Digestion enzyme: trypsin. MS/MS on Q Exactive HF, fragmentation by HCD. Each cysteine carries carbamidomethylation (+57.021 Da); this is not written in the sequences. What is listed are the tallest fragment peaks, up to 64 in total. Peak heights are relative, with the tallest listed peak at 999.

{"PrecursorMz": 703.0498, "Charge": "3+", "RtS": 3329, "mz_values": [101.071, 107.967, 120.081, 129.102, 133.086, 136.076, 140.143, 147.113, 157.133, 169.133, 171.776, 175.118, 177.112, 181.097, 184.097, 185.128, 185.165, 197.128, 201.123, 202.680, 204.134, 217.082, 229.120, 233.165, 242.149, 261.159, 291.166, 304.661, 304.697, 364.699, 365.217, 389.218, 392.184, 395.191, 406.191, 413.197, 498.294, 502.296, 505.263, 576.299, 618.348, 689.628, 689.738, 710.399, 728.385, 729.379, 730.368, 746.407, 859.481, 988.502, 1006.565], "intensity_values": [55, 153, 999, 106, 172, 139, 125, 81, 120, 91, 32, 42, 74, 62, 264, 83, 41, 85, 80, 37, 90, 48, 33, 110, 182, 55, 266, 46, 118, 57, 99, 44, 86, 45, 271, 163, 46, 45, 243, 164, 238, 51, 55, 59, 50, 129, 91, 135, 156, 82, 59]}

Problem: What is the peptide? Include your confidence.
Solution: ALYK[+100.0160]PVTDLFLQLVDSGK
Est. probability: 90%
Runners-up: n/a

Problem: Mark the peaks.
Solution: 147.113 (y1), 204.134 (y2), 291.166 (y3), 406.191 (y4), 505.263 (y5), 618.348 (y6), 746.407 (y7), 859.481 (y8), 1006.565 (y9), 185.128 (b2), 576.299 (b4), 988.502 (b8), 129.102 (y1-H2O), 728.385 (y7-H2O), 729.379 (y7-NH3), 364.699 (y7-H2O++), 157.133 (a2), 169.133 (PV-CO internal), 197.128 (PV internal), 201.123 (VT internal), 217.082 (TD internal), 229.120 (DL internal), 233.165 (LF-CO internal), 242.149 (LQ internal), 261.159 (LF internal), 389.218 (FLQ internal), 392.184 (YK[+100.0160] internal), 101.071 (immonium Q), 120.081 (immonium F), 136.076 (immonium Y)

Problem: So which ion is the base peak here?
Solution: For m/z 120.081, the assignment is immonium F: the immonium ion of phenylalanine.